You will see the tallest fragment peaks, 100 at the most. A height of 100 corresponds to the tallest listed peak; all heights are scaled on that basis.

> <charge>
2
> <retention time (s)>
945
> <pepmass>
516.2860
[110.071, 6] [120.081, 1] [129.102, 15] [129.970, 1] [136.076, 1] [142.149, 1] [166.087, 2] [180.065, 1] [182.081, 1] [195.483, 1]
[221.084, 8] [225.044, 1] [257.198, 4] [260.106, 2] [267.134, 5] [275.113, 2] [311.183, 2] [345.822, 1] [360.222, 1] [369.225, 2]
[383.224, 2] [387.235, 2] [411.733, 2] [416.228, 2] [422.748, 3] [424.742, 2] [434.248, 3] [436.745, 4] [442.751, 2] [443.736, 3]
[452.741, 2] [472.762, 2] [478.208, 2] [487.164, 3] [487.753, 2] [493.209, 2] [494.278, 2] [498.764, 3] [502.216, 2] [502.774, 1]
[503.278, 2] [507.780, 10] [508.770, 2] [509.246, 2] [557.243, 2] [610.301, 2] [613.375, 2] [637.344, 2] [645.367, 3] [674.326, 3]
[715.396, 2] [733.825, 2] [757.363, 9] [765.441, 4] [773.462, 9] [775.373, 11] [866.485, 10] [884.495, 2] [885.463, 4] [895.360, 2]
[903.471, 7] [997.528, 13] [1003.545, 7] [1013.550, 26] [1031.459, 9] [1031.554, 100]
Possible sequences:
#1 KKTVNGHTF, probability 0.99
Chemical formula: C46H74N14O13 | Intensity explained: 23% | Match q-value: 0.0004 | Species: Homo sapiens | Neutral mass: 1030.557 Da | Order taken from the database: V4-H7
Explained peaks:
| m/z | ion |
|---|---|
| 166.087 | y1 |
| 267.134 | y2 |
| 674.326 | y6 |
| 775.373 | y7 |
| 903.471 | y8 |
| 257.198 | b2 |
| 765.441 | b7 |
| 383.224 | b7++ |
| 866.485 | b8 |
| 557.243 | y5-H2O |
| 757.363 | y7-H2O |
| 885.463 | y8-H2O |
| 424.742 | b8-H2O++ |
| 507.780 | prec-NH3++ |
| 110.071 | imm(H) |
| 120.081 | imm(F) |

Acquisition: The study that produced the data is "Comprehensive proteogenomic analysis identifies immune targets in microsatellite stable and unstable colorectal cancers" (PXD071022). The sample comes from Homo sapiens. Conditions of this sample: material: primary tumor tissue (colon); clinical group: colorectal adenocarcinoma; extract: HLA class I peptides (W6/32 immunoprecipitation). The peptides were not produced by a protease digestion step. Recorded on Orbitrap Ascend.